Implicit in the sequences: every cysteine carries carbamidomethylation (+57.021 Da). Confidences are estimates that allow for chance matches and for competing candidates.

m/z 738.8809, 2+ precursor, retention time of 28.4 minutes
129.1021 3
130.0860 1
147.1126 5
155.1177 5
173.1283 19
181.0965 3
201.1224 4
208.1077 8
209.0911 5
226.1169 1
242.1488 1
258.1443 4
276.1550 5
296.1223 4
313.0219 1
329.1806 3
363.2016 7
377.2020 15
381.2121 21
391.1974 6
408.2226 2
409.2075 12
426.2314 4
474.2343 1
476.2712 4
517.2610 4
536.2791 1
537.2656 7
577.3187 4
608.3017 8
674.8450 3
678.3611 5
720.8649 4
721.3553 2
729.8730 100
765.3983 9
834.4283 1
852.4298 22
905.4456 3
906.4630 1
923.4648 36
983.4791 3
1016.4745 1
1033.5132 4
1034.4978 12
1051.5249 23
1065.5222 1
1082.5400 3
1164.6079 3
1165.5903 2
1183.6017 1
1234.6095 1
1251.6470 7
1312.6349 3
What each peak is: 729.8730 is prec-H2O++ | 923.4648 is y9 | 1051.5249 is y10 | 852.4298 is y8 | 173.1283 is internal SI-CO | 377.2020 is y3 | 1034.4978 is y10-NH3 | 409.2075 is b4-NH3 | 765.3983 is y7 | 208.1077 is b2-H2O | 608.3017 is b6-NH3 | 1251.6470 is y12 | 537.2656 is b5-NH3 | 147.1126 is y1 | 678.3611 is y6 | 209.0911 is b2-NH3 | 276.1550 is y2 | 476.2712 is y4 | 1033.5132 is y10-H2O | 577.3187 is y5 | 426.2314 is b4 | 517.2610 is y10-H2O++ | 296.1223 is b3-NH3 | 258.1443 is y2-H2O | 201.1224 is internal SI | 1082.5400 is b11-H2O | 983.4791 is b10-H2O | 1312.6349 is b13-H2O | 129.1021 is y1-H2O | 329.1806 is internal SIQ | 674.8450 is y13++ | 1164.6079 is y11 | 408.2226 is b4-H2O | 1183.6017 is b12-H2O | 536.2791 is b5-H2O | 242.1488 is internal IQ | 130.0860 is y1-NH3 | 226.1169 is b2 | 1234.6095 is y12-NH3
Putative peptide: QPSIQASSTTVTEK [99%]
Modified residues: none; Chemical formula: C61H105N17O25; Share of listed intensity explained: 86%; Protein's organism: Homo sapiens; Neutral mass: 1475.747 Da; Order taken from the database: none

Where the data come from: Organism: Homo sapiens. Note that fragmentation was by HCD.